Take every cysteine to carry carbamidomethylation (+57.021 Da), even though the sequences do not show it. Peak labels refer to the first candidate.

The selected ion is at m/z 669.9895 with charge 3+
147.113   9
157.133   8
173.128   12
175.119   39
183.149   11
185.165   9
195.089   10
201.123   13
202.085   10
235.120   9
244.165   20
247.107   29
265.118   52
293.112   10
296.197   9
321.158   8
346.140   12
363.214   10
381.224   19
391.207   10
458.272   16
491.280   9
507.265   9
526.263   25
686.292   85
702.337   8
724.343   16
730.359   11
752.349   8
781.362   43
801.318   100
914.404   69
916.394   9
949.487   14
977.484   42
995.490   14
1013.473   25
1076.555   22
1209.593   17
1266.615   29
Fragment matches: 175.119 = y1 | 526.263 = y4 | 686.292 = y5 | 801.318 = y6 | 914.404 = y7 | 1013.473 = y8 | 1209.593 = y10 | 1266.615 = y11 | 702.337 = y12 2+ | 293.112 = b2 | 995.490 = b9 | 321.158 = y2-NH3 | 346.140 = b3-H2O | 724.343 = b6-H2O | 781.362 = b7-H2O | 977.484 = b9-H2O | 1076.555 = b10-H2O | 265.118 = a2 | 195.089 = internal-HG | 296.197 = internal-PVV | 391.207 = internal-HGPV
Proposed sequence: EYALQHGPVVIDCSTYR (confident)
PTMs: only the fixed ones | Molecular formula: C88H134N24O28S | Monoisotopic mass: 2006.9520 Da | Precursor error: -2.7 ppm | Share of listed intensity explained: 73%

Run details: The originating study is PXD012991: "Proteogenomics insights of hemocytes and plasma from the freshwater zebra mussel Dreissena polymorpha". Species sampled: Dreissena polymorpha. Enzyme: trypsin. Instrument | Q Exactive.